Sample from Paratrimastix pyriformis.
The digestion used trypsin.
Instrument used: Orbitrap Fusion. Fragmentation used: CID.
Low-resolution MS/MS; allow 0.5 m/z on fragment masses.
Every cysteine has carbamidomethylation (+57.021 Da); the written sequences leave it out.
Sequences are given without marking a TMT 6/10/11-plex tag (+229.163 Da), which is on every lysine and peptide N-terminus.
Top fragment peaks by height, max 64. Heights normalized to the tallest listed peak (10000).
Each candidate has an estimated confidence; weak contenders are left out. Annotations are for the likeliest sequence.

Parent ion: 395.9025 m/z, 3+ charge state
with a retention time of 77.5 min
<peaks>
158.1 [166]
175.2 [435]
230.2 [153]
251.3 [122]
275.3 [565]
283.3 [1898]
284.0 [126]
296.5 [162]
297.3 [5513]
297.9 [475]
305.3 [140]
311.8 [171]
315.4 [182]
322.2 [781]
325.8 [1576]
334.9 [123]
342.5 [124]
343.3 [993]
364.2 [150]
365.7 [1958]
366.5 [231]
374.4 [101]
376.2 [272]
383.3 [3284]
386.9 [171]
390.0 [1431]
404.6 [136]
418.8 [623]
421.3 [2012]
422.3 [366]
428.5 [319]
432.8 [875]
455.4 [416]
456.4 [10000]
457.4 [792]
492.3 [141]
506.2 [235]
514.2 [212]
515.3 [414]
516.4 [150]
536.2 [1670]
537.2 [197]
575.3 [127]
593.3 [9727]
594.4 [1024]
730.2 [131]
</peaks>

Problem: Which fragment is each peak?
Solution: y1 at 175.2, y5(2+) or b3(2+) at 297.3, y2 at 322.2, b4(2+) at 325.8, b1 at 343.3, y6(2+) at 365.7, b5(2+) at 383.3, prec-H2O(3+) at 390.0, y3 at 421.3, a2 at 428.5, b6(2+) at 432.8, b2 at 456.4, b2 13C at 457.4, b7(2+) at 506.2, y4 at 536.2, y4 13C at 537.2, y5 at 593.3, y5 13C at 594.4

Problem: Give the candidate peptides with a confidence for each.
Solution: LLHGDVFR (confidence 99%)

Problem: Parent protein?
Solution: Transmembrane 9 superfamily member (PAPYR_2327, A0ABQ8UQ47), residues 278 to 285.